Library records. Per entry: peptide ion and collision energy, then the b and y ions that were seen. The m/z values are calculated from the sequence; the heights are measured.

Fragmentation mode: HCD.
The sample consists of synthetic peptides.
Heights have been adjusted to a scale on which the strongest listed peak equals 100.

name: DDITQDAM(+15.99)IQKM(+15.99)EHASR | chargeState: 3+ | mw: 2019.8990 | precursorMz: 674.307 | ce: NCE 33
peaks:
839.39 ... 100 <y14^2>
231.06 ... 96 <b2>
724.83 ... 65 <y12^2>
470.25 ... 58 <y4>
667.32 ... 49 <y11^2>
746.33 ... 41 <y6>
344.15 ... 40 <b3>
599.29 ... 40 <y5>
1002.48 ... 38 <y8>
175.12 ... 37 <y1>
445.19 ... 35 <b4>
788.86 ... 34 <y13^2>
874.42 ... 33 <y7>
333.19 ... 31 <y3>
262.15 ... 24 <y2>
1115.56 ... 18 <y9>
631.80 ... 17 <y10^2>
558.28 ... 14 <y9^2>
501.74 ... 14 <y8^2>
437.71 ... 13 <y7^2>
1333.64 ... 8 <y11>
895.93 ... 7 <y15^2>
235.63 ... 6 <y4^2>

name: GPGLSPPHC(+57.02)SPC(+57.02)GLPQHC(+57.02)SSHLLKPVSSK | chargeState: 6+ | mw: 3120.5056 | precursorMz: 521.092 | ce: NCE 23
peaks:
568.97 ... 100 <y15^3>
652.78 ... 25 <b13^2>
625.67 ... 16 <y17^3>
155.08 ... 7 <b2>
495.73 ... 6 <b10^2>
325.19 ... 5 <b4>
624.27 ... 4 <b12^2>
740.39 ... 4 <y13^2>
212.10 ... 4 <b3>
493.93 ... 3 <y13^3>
412.22 ... 3 <b5>
711.36 ... 3 <y19^3>
544.25 ... 2 <b11^2>
671.86 ... 2 <y12^2>
606.66 ... 2 <y16^3>
709.32 ... 2 <b14^2>
259.15 ... 2 <y5^2>
852.95 ... 1 <y15^2>
536.62 ... 1 <y14^3>
436.28 ... 1 <y8^2>
147.11 ... 1 <y1>
321.18 ... 1 <y3>
372.20 ... 1 <b8^2>
448.24 ... 1 <y12^3>
379.74 ... 1 <y7^2>

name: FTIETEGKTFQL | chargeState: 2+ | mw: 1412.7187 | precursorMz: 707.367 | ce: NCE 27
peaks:
923.48 ... 100 <y8>
1052.53 ... 75 <y9>
249.12 ... 74 <b2>
693.39 ... 53 <y6>
1165.61 ... 42 <y10>
822.44 ... 38 <y7>
491.25 ... 30 <b4>
260.16 ... 23 <y2>
906.46 ... 19 <b8>
1154.57 ... 18 <b10>
641.82 ... 15 <b11^2>
1007.50 ... 15 <b9>
583.31 ... 13 <y10^2>
636.37 ... 8 <y5>
362.21 ... 8 <b3>
592.30 ... 8 <b5>
132.10 ... 8 <y1>
721.34 ... 7 <b6>
1266.66 ... 6 <y11>
1282.63 ... 5 <b11>
407.23 ... 5 <y3>
577.79 ... 4 <b10^2>
462.25 ... 4 <y8^2>
508.28 ... 4 <y4>
778.36 ... 3 <b7>
633.83 ... 3 <y11^2>
526.77 ... 2 <y9^2>
453.73 ... 2 <b8^2>
504.26 ... 2 <b9^2>

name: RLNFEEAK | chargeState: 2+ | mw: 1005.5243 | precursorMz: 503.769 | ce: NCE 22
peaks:
789.39 ... 100 <b6>
218.15 ... 96 <y2>
860.43 ... 41 <b7>
147.11 ... 24 <y1>
660.35 ... 21 <b5>
347.19 ... 11 <y3>
395.20 ... 3 <b6^2>
531.30 ... 3 <b4>
850.43 ... 2 <y7>
384.24 ... 2 <b3>
430.72 ... 2 <b7^2>
330.68 ... 1 <b5^2>

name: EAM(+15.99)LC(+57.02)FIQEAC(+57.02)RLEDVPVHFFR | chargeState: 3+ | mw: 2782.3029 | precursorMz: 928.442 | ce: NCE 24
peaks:
1162.06 ... 100 <y18^2>
1008.51 ... 60 <y16^2>
1218.60 ... 60 <y19^2>
951.97 ... 53 <y15^2>
1082.04 ... 45 <y17^2>
348.12 ... 44 <b3>
802.44 ... 40 <y6>
823.42 ... 33 <y13^2>
887.94 ... 27 <y14^2>
451.26 ... 26 <y7^2>
787.90 ... 15 <y12^2>
175.12 ... 13 <y1>
401.72 ... 11 <y6^2>

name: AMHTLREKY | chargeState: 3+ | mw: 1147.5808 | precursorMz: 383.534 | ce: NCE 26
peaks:
473.76 ... 100 <y7^2>
539.28 ... 23 <y8^2>
809.45 ... 17 <y6>
405.23 ... 16 <y6^2>
182.08 ... 10 <y1>
484.26 ... 7 <b8^2>
708.40 ... 6 <y5>
203.08 ... 6 <b2>
340.14 ... 4 <b3>
310.18 ... 4 <y2>
354.71 ... 2 <y5^2>
595.32 ... 1 <y4>

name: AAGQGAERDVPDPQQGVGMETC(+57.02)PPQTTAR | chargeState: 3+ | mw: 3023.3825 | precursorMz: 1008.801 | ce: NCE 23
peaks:
770.42 ... 100 <y7>
955.46 ... 81 <b10>
1035.47 ... 55 <y19^2>
1348.60 ... 53 <y12>
929.43 ... 51 <y17^2>
1167.54 ... 48 <b12>
385.71 ... 44 <y7^2>
930.45 ... 42 <y8>
838.90 ... 39 <b17^2>
1031.49 ... 33 <y9>
789.37 ... 31 <b16^2>
1160.54 ... 28 <y10>
760.86 ... 21 <b15^2>
867.41 ... 21 <b18^2>
997.46 ... 19 <b20^2>
1504.69 ... 18 <y14>
1127.99 ... 16 <b22^2>
1047.98 ... 14 <b21^2>
1291.58 ... 13 <y11>
696.83 ... 13 <b14^2>
1392.65 ... 12 <b14>
932.93 ... 11 <b19^2>
816.88 ... 10 <y15^2>
448.25 ... 10 <y4>
752.85 ... 10 <y14^2>
347.20 ... 7 <y3>
1520.71 ... 7 <b15>
673.36 ... 6 <y6>
856.39 ... 6 <b9>
465.73 ... 6 <y8^2>
1447.67 ... 6 <y13>
724.34 ... 5 <y13^2>
246.16 ... 5 <y2>
1676.80 ... 4 <b17>
674.80 ... 4 <y12^2>
328.16 ... 4 <b4>
175.12 ... 4 <y1>
478.23 ... 3 <b10^2>

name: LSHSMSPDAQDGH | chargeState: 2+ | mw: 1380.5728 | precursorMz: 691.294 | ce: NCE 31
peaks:
591.24 ... 100 <y11^2>
739.30 ... 95 <y7>
1044.41 ... 90 <y10>
156.08 ... 72 <y1>
826.33 ... 69 <y8>
527.22 ... 62 <y5>
213.10 ... 59 <y2>
338.18 ... 55 <b3>
957.37 ... 48 <y9>
328.13 ... 47 <y3>
425.21 ... 36 <b4>
643.29 ... 27 <b6>
634.75 ... 26 <y12^2>
556.25 ... 18 <b5>
456.18 ... 15 <y4>
642.25 ... 12 <y6>
1226.51 ... 10 <b12>
855.37 ... 10 <b8>
1169.49 ... 8 <b11>
926.40 ... 6 <b9>
1054.46 ... 6 <b10>
1181.46 ... 5 <y11>
201.12 ... 3 <b2>
428.19 ... 2 <b8^2>
463.71 ... 2 <b9^2>
1268.50 ... 1 <y12>

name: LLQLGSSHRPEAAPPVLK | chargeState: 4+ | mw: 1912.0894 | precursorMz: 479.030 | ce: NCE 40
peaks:
147.11 ... 100 <y1>
260.20 ... 83 <y2>
553.37 ... 59 <y5>
723.40 ... 40 <y14^2>
456.32 ... 31 <y4>
227.18 ... 27 <b2>
779.94 ... 15 <y15^2>
680.87 ... 14 <b13^2>
651.37 ... 12 <y12^2>
355.23 ... 11 <b3>
277.19 ... 11 <y5^2>
645.35 ... 7 <b12^2>
694.89 ... 6 <y13^2>
482.60 ... 6 <y14^3>
520.29 ... 6 <y15^3>
454.25 ... 6 <b13^3>
359.27 ... 5 <y3>
921.54 ... 5 <y9>
539.32 ... 5 <y10^2>
434.58 ... 3 <y12^3>
609.83 ... 3 <b11^2>
824.49 ... 2 <y8>